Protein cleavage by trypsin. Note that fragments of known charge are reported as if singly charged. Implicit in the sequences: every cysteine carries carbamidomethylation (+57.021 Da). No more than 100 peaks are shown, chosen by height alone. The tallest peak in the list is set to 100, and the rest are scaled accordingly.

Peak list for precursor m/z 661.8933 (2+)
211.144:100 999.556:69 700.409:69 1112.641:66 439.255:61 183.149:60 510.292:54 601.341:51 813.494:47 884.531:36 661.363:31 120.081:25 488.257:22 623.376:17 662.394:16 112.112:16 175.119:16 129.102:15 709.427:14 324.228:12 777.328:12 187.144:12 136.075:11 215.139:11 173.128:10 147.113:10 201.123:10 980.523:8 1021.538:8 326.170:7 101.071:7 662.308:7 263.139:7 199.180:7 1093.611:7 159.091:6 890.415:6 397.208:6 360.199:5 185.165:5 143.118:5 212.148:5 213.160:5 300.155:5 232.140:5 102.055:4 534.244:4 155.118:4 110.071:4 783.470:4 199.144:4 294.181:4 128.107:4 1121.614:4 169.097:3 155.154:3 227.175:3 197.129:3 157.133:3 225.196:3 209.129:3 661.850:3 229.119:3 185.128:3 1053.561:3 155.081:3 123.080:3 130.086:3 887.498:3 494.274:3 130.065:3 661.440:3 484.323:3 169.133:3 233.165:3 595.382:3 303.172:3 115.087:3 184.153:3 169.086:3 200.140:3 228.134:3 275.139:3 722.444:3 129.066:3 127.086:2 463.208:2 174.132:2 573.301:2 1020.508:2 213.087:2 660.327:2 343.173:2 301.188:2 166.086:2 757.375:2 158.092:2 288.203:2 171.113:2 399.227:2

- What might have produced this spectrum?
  {"(+26)-LALDALVIQQGR": "90%"}

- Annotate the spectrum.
  101.071 (Q immonium); 112.112 (a1); 157.133 (internal-AL-CO); 158.092 (y1-NH3); 175.119 (y1); 183.149 (a2); 184.153 (a2 isotope); 185.128 (internal-AL); 185.165 (internal-LV-CO); 201.123 (internal-LD-CO); 211.144 (b2); 212.148 (b2 isotope); 213.160 (internal-LV); 229.119 (internal-LD); 232.140 (y2); 300.155 (internal-ALD); 324.228 (b3); 343.173 (y3-NH3); 360.199 (y3); 399.227 (internal-DALV); 439.255 (b4); 488.257 (y4); 510.292 (b5); 595.382 (a6); 601.341 (y5); 623.376 (b6); 700.409 (y6); 722.444 (b7); 813.494 (y7); 884.531 (y8); 999.556 (y9); 1112.641 (y10)

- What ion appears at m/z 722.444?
  That's b7 at m/z 722.444, in other words the first 7 residues (LALDALV), charge 1+.